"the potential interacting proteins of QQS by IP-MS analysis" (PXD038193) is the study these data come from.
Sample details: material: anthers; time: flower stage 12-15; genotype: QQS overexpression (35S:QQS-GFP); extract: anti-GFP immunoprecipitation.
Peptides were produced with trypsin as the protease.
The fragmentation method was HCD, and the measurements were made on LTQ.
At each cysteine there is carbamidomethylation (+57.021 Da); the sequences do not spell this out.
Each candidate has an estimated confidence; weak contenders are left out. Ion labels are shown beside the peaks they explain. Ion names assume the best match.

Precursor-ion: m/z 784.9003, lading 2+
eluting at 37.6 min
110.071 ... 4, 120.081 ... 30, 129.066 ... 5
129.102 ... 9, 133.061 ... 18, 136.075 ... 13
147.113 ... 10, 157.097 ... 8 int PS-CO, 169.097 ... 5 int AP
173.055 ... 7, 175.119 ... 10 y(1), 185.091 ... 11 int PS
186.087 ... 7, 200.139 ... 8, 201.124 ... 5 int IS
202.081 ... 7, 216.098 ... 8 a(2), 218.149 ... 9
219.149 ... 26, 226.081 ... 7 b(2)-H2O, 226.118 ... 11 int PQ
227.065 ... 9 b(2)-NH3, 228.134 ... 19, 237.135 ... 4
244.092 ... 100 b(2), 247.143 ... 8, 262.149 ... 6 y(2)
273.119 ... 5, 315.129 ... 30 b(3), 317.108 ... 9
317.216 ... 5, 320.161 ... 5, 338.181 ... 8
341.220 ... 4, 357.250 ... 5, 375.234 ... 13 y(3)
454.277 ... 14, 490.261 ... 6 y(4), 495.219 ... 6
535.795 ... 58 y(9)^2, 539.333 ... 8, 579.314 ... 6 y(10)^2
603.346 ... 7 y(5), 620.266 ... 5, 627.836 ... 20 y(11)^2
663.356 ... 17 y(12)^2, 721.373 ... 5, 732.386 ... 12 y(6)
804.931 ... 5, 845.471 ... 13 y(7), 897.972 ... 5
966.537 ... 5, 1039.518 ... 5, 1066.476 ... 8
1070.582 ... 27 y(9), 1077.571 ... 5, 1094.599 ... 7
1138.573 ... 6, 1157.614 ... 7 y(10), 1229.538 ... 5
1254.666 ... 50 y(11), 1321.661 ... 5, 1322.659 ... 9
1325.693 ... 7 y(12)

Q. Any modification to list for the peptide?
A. No, nothing to report.

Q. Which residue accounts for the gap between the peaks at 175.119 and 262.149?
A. Gap 87.030: serine (S), residue mass 87.032.

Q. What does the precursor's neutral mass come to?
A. Evaluating 2 × (m/z − 1.00728) gives 1567.786 Da.

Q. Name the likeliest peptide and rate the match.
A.
  DQAPSPQLELDISR, 0.99

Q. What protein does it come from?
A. Probable ubiquitin conjugation factor E4 (PUB1, Q9LF41), residues 514 to 527; the same sequence is also encoded elsewhere (other genes: 3).

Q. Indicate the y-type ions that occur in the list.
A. y1, y2, y3, y4, y5, y6, y7, y9, y10, y11 and y12.